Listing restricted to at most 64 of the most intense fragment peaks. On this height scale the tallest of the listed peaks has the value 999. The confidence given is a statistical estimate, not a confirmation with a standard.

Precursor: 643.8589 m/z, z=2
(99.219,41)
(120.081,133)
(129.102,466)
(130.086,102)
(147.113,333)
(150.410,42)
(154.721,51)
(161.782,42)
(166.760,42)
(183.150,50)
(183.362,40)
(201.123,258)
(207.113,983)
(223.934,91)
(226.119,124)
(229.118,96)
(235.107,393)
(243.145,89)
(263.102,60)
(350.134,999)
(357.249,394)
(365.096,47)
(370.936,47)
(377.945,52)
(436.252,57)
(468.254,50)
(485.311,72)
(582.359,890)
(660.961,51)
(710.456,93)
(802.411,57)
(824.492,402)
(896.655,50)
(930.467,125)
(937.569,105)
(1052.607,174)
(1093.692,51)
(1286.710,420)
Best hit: SFDINKPGAPIK [99%]
Elemental formula: C59H95N15O17; Monoisotopic mass: 1285.7030 Da; Intensity explained: 89%; Bonds covered: 8 of 11; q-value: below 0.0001; Protein match: protein-synthesizing GTPase (eif2g, A0A060HNT1); Protein positions: 229-240; Protein's organism: Nitrososphaera viennensis; Neutral mass: 1285.703 Da; Residues whose order the peaks leave open: S1-F2, G8-A9, P10-I11
Annotated peaks: [(147.113, "y1"), (357.249, "y3"), (485.311, "y5"), (582.359, "y6"), (710.456, "y7"), (824.492, "y8"), (1052.607, "y10"), (235.107, "b2"), (350.134, "b3"), (802.411, "b7"), (930.467, "b9"), (129.102, "y1-H2O"), (130.086, "y1-NH3"), (207.113, "a2"), (1286.710, "prec"), (201.123, "int(DI-CO)"), (226.119, "int(PGA)"), (229.118, "int(DI)"), (243.145, "int(NK)"), (263.102, "int(FD)"), (436.252, "int(PGAPI)"), (120.081, "imm F")]

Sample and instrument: Sample species: Nitrososphaera viennensis EN76. Sample details: strain: EN76; material: cells; treatment: copper limitation (TETA chelator); time: 13 days; extract: TRIzol protein extract. Digest: trypsin. Analysis was carried out on Q Exactive Plus. Fragments with a clear isotope pattern were recalculated as singly charged ions.